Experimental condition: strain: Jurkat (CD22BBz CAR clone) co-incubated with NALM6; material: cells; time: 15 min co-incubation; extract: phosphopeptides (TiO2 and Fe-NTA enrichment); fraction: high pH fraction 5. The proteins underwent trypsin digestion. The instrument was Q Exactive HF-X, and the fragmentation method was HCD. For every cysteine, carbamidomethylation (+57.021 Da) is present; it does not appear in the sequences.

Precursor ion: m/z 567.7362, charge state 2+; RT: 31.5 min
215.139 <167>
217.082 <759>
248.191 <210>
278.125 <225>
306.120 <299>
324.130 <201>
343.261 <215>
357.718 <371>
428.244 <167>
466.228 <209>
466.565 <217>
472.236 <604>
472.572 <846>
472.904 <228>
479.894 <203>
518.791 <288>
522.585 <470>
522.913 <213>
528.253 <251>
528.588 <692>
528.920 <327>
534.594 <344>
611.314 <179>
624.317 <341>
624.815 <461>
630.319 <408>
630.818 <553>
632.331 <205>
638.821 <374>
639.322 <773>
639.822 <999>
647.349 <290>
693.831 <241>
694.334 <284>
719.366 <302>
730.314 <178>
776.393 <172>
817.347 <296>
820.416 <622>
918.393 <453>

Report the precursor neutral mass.
1133.458 Da, where the mass equals 2 times (m/z − 1.00728).

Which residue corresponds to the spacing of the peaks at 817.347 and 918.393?
The two peaks differ by 101.046; this matches threonine (T), residue mass 101.048.

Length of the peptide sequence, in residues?
It has 9 residues.

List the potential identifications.
SETSWES[Phospho]PK[Label:2H(4)] (99%)

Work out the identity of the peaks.
217.08 is b2, 248.19 is y2, 632.33 is y5-H3PO4, 719.37 is y6-H3PO4, 730.31 is y5, 817.35 is y6, 820.42 is y7-H3PO4, 918.39 is y7

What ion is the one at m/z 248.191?
m/z: 248.191 | Ion: y2 | Description: the last 2 residues (PK), charge 1+

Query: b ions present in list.
b2.